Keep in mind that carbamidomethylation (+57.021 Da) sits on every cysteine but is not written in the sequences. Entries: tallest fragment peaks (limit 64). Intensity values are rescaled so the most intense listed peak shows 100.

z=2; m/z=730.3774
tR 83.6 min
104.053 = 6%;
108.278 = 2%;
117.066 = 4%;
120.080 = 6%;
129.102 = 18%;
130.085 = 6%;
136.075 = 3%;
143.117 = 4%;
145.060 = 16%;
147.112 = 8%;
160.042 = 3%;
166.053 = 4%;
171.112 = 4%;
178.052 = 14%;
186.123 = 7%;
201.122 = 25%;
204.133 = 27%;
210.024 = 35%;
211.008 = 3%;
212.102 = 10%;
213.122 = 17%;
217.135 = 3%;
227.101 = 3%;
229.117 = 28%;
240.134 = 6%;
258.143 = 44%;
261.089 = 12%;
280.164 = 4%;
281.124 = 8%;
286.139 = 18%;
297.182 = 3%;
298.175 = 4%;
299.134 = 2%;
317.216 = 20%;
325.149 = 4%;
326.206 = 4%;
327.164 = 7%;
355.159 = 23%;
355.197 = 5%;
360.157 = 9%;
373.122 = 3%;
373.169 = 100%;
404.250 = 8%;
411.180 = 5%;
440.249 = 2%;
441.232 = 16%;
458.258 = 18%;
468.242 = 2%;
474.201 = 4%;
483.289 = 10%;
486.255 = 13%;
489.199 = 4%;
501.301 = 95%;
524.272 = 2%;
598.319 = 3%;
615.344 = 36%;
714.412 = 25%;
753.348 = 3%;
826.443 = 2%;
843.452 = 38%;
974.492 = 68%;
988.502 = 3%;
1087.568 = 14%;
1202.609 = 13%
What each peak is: [(147.11, "y1"), (204.13, "y2"), (317.22, "y3"), (404.25, "y4"), (501.30, "y5"), (615.34, "y6"), (714.41, "y7"), (843.45, "y8"), (974.49, "y9"), (1087.57, "y10"), (1202.61, "y11"), (145.06, "b2"), (258.14, "b3"), (373.17, "b4"), (486.26, "b5"), (129.10, "y1-18"), (130.09, "y1-17"), (186.12, "y2-18"), (483.29, "y5-18"), (598.32, "y6-17"), (240.13, "b3-18"), (355.16, "b4-18"), (468.24, "b5-18"), (117.07, "a2"), (458.26, "a5"), (143.12, "internal-GL-28"), (171.11, "internal-GL"), (201.12, "internal-SL"), (212.10, "internal-NP"), (229.12, "internal-LD"), (261.09, "internal-ME"), (280.16, "internal-PSL-18"), (281.12, "internal-NPS-18"), (286.14, "internal-GLD"), (298.18, "internal-PSL"), (299.13, "internal-NPS"), (355.20, "internal-PSLG"), (360.16, "internal-DIM"), (474.20, "internal-MEVN"), (489.20, "internal-DIME"), (104.05, "imm M")]
Best hit: SGLDIMEVNPSLGK (0.99)
Modifications: none
Chemical formula: C62H106N16O22S
Explained intensity: 84%
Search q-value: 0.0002
Protein: Arginase-1 (ARG1, P05089)
Organism: Homo sapiens
Precursor neutral mass: 1458.740 Da
Termini: one end was not made by the enzyme

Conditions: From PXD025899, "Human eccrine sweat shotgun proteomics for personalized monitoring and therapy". Organism: Homo sapiens. Recorded for this sample: run type: pooled QC. Digested with trypsin. The peptide ions were fragmented by HCD; the mass spectrometer was Q Exactive Plus.